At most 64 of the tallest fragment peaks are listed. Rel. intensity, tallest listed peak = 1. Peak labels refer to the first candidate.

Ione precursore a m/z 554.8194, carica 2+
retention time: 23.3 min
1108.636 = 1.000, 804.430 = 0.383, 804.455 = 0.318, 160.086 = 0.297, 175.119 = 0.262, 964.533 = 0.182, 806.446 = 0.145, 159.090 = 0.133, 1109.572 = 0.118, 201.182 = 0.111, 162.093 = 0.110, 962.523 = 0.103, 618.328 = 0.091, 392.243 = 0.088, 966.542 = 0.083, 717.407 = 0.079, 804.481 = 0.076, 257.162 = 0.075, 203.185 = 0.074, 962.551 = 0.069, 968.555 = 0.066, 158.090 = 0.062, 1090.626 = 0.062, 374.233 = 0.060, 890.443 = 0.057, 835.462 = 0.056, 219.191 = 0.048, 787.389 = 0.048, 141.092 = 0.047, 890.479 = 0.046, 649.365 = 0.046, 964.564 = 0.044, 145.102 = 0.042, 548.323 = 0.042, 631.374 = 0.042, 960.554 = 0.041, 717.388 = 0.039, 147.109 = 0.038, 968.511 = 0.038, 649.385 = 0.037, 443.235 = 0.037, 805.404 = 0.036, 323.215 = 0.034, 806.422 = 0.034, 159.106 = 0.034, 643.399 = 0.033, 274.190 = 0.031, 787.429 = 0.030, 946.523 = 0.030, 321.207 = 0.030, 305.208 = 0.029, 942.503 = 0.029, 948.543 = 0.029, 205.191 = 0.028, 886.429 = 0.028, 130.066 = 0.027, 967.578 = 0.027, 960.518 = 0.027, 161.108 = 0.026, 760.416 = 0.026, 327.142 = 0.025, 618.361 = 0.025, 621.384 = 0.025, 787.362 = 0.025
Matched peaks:
158.090 → y1-NH3+
159.090 → immonium W
175.119 → y1+
257.162 → y2-NH3+
274.190 → y2+
392.243 → b1+
443.235 → y3-NH3+
618.328 → y5+
621.384 → a4+
631.374 → b4-H2O+
649.385 → b4+
717.407 → y6+
835.462 → b5+
1108.636 → precursor+
Best candidate: [+304.2054]-SVGTWVR [99%]
PTMs: an iTRAQ 8-plex tag on the N-terminus
Chemical formula: C43[13C]7H81N14[15N]O13
Theoretical neutral mass: 1107.6343 Da
Precursor error: -9.1 ppm
Explained intensity: 37%
Backbone bonds with an ion: 5 of 6
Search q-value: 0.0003
From protein: KN motif and ankyrin repeat domain-containing protein 2 (Kank2, Q8BX02)

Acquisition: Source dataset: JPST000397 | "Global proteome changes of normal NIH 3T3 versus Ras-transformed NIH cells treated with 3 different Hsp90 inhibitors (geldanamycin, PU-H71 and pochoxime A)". The sample originates from Mus musculus. The sample: material: cultured fibroblast cells; time: 24 h treatment; medium: DMEM with 10% fetal bovine serum; mixed in run: normal NIH-3T3 and Ras-transformed NIH-3T3 cells treated with vehicle (DMSO), geldanamycin, PU-H71 or pochoxime A. Proteins were digested with trypsin. MS/MS acquired on TripleTOF 5600.